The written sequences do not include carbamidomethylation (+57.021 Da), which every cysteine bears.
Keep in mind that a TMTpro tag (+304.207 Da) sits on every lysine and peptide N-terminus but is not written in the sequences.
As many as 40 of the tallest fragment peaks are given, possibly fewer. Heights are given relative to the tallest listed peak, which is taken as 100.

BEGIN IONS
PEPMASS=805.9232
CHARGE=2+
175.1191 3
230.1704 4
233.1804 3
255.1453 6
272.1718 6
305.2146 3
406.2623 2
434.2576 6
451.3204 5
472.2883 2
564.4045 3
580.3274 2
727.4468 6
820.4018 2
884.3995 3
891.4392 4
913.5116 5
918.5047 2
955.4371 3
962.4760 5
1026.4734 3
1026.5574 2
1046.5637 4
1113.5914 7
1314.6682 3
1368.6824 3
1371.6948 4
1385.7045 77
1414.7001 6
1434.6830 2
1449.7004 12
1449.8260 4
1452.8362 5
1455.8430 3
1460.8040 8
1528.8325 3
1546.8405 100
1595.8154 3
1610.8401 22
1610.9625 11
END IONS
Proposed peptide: ESSM[Oxidation]EAAISIPR [90%]
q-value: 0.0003
Protein's organism: Python bivittatus
Order not shown by the fragments: S2-E5, S9-I10
Peak annotations:
- parent+, 1610.8401
- y11-CH4SO+, 1113.5914
- y2+, 272.1718
- y2-NH3+, 255.1453
- y7+, 727.4468
- b1+, 434.2576
- b7-CH4SO+, 962.4760
- b6-CH4SO+, 891.4392
- b6+, 955.4371
- b5+, 884.3995
- intact tag, 305.2146
- y1+, 175.1191
- b7+, 1026.4734
- y10-CH4SO+, 1026.5574
- b5-CH4SO+, 820.4018
- y4+, 472.2883
- a3+, 580.3274
- a1+, 406.2623

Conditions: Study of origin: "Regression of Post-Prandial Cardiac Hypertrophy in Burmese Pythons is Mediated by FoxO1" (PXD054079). Biological source: Python bivittatus. Experimental condition: material: heart ventricle tissue; mixed: pooled feeding timepoints (TMT multiplex). Cleavage enzyme: trypsin. Instrument: Q Exactive HF-X. Where isotope peaks gave a fragment's charge, it was converted to its singly charged m/z.